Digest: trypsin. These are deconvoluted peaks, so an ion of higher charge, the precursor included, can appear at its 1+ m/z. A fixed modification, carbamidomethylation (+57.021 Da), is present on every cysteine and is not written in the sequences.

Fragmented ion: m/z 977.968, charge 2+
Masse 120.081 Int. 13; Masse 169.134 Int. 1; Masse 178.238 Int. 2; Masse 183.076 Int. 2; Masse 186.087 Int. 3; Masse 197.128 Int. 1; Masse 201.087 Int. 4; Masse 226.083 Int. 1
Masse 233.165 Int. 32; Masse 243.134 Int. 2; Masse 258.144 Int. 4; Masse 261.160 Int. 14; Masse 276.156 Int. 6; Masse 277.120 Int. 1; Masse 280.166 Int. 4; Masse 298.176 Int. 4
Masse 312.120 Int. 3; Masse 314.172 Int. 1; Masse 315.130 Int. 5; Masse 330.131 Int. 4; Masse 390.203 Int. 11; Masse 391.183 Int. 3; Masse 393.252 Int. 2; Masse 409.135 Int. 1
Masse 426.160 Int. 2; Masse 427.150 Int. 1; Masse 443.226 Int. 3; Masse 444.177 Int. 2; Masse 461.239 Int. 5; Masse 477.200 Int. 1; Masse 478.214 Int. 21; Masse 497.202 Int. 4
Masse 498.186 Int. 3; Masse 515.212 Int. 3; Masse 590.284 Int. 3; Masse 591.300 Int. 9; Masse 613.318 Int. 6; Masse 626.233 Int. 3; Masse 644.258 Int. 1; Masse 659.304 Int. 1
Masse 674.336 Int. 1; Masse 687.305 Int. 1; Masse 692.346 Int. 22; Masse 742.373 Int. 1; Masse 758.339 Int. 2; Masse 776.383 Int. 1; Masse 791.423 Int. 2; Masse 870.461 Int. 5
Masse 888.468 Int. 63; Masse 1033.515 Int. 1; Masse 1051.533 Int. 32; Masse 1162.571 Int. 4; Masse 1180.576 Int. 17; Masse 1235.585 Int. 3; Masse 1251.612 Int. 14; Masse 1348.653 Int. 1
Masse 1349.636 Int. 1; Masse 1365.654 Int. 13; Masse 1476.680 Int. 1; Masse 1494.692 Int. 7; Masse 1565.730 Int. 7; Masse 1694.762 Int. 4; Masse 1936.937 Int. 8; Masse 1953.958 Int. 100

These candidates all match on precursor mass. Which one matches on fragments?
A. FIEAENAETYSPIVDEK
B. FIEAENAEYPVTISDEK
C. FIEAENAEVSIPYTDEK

B, namely FIEAENAEYPVTISDEK.

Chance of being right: 0.99
Fragment annotation: 888.468 -> y8 | 233.165 -> a2 | 1051.533 -> y9 | 692.346 -> y6 | 478.214 -> y4 | 1180.576 -> y10 | 261.160 -> b2 | 1251.612 -> y11 | 120.081 -> imm F | 1365.654 -> y12 | 390.203 -> b3 | 591.300 -> y5 | 1494.692 -> y13 | 1565.730 -> y14 | 613.318 -> int(PVTISD) | 276.156 -> y2 | 870.461 -> y8-H2O | 315.130 -> int(AEN) | 461.239 -> b4 | 330.131 -> int(EAE) | 201.087 -> int(EA) | 298.176 -> int(PVT) | 258.144 -> y2-H2O | 1162.571 -> y10-H2O | 280.166 -> int(PVT-H2O) | 1694.762 -> y15 | 391.183 -> y3 | 312.120 -> int(EAE-H2O) | 590.284 -> b5 | 443.226 -> b4-H2O | 186.087 -> int(NA) | 183.076 -> int(EA-H2O) | 243.134 -> int(IE) | 791.423 -> y7 | 758.339 -> b7-NH3 | 444.177 -> int(EAEN) | 197.128 -> int(PV) | 314.172 -> int(IEA) | 687.305 -> b6-NH3 | 1033.515 -> y9-H2O | 169.134 -> int(PV-CO) | 674.336 -> y6-H2O | 1476.680 -> y13-H2O